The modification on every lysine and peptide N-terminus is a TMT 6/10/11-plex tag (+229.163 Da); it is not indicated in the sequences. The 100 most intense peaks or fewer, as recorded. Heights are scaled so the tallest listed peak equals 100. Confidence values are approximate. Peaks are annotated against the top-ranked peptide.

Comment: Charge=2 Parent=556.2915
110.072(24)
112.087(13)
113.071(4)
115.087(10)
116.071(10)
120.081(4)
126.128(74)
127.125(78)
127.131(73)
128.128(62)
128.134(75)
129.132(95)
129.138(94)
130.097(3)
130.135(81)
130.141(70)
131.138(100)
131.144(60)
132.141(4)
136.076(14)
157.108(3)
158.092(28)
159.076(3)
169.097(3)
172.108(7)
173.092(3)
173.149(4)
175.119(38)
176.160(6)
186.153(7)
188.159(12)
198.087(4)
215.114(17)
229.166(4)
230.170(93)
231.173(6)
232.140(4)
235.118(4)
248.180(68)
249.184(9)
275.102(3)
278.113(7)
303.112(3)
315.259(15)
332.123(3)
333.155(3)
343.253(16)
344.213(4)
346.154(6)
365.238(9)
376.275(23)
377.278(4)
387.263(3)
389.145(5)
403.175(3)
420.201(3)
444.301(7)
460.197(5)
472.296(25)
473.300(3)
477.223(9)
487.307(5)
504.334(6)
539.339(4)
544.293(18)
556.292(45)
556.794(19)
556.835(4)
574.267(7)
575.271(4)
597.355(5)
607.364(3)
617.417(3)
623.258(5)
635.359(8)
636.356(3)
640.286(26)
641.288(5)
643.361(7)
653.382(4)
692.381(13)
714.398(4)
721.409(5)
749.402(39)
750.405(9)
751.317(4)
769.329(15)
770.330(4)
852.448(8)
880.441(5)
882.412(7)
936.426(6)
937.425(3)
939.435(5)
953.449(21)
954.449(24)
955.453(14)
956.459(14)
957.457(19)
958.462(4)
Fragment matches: y1 at 175.12; y2 at 232.14; y4 at 420.20; y5 at 477.22; y6 at 640.29; y7 at 769.33; b1 at 343.25; b2 at 472.30; b3 at 635.36; b4 at 692.38; b5 at 749.40; b6 at 880.44; y1-18 at 157.11; y1-17 at 158.09; y2-17 at 215.11; y3-17 at 346.15; y4-17 at 403.18; y5-17 at 460.20; y6-17 at 623.26; y7-18 at 751.32; a1 at 315.26; a2 at 444.30; a3 at 607.36; a5 at 721.41; a6 at 852.45; precursor^2 at 556.29; internal YGG at 278.11; internal GGMG at 303.11; Imm-R-17 at 112.09; Imm-Y at 136.08; cleaved tag at 230.17; reporter at 126.13; reporter at 127.13; reporter at 127.13; reporter at 128.13; reporter at 128.13; reporter at 129.13; reporter at 129.14; reporter at 130.14; reporter at 130.14; reporter at 131.14; reporter at 131.14; reporter M+1 at 132.14; cleaved tag M+1 at 231.17; b2 M+1 at 473.30; precursor^2 M+1 at 556.79; y6 M+1 at 641.29; b5 M+1 at 750.41; y7 M+1 at 770.33
Candidates, best first:
  LEYGGMGR | very high, 99%
PTMs: only the fixed ones | Formula: C45[13C]4H79N12[15N]O14S | Calculated monoisotopic mass: 1110.5695 Da | Precursor mass error: -0.9 ppm | Intensity explained: 76% | Bonds covered: 7 of 7 | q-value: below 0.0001 | Organism: Equus caballus | Neutral mass: 1110.568 Da | Stretches of unproven order: none

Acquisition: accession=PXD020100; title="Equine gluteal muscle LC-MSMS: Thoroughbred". This sample is of Equus caballus origin. enzyme=trypsin. Tandem mass spectra were obtained on Q Exactive HF.